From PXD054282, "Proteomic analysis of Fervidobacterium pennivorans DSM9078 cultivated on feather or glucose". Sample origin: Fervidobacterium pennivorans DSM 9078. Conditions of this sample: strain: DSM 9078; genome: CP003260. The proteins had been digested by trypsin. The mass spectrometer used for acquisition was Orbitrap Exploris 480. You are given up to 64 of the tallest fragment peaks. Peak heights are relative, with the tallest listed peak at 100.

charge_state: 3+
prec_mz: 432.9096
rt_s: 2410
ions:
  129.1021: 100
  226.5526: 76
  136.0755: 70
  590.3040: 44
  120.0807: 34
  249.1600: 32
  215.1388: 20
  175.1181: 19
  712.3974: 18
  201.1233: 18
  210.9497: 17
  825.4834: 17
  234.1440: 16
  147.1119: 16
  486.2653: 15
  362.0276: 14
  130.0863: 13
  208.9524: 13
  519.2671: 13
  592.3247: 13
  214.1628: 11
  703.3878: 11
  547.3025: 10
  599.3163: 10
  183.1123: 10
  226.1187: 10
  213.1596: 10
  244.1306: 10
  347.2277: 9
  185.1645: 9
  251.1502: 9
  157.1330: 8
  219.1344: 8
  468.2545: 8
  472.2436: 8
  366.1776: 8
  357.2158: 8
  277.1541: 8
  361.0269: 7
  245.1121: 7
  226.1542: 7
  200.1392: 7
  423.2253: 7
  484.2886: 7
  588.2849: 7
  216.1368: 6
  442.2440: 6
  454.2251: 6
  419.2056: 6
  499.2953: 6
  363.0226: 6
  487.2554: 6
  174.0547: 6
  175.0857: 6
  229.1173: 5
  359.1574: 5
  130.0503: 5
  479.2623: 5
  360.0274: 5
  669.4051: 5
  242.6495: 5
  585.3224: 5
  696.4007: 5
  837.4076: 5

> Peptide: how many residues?
11 amino acid residues.

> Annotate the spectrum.
129.1021 [y1-18]; 712.3974 [y6]; 201.1233 [a2]; 825.4834 [y7]; 234.1440 [y2]; 147.1119 [y1]; 130.0863 [y1-17]; 592.3247 [y10(2+)]; 599.3163 [y5]; 347.2277 [y3]; 472.2436 [b4]; 484.2886 [y4]; 216.1368 [y2-18]; 454.2251 [b4-18]; 229.1173 [b2]; 242.6495 [y4(2+)]; 585.3224 [b5]

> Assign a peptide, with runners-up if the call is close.
IDDKLIDHLSK
Posterior probability: 99%

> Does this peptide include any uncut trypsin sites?
1, namely after K4.